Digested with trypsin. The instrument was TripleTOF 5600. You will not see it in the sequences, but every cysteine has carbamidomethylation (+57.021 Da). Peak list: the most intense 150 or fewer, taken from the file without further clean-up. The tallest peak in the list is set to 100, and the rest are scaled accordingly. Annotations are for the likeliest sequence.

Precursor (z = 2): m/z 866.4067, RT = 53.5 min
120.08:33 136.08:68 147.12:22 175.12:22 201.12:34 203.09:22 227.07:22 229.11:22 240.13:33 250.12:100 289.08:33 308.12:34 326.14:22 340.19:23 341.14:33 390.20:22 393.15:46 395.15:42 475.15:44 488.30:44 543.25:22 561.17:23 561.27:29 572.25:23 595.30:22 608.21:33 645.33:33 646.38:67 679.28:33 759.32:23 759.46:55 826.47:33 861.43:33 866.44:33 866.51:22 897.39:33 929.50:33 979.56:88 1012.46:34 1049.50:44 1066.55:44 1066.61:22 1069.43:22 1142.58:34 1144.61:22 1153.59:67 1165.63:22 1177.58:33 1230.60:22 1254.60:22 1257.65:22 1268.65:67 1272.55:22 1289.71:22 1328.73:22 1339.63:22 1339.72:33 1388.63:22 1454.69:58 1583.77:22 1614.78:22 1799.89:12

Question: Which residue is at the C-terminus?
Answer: K = lysine.

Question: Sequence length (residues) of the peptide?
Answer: Peptide length = 16 residues.

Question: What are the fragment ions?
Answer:
y1 147.12
y4 488.30
y6 646.38
y7 759.46
y9 979.56
y11 1153.59
y12 1268.65
y14 1454.69
b3 393.15
b10-NH3 1069.43
a2 250.12
Y immonium 136.08

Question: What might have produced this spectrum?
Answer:
  NYDADSSGYISAVELK, high, 99%

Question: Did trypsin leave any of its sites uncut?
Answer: No.

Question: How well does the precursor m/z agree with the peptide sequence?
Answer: Computed m/z 866.4072, giving -0.6 ppm error.

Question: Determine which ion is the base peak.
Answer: m/z 250.12 represents a2, namely the first 2 residues (NY), charge 1+, minus CO.

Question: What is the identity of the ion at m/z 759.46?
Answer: The m/z 759.46 peak is y7, meaning the last 7 residues (ISAVELK), charge 1+.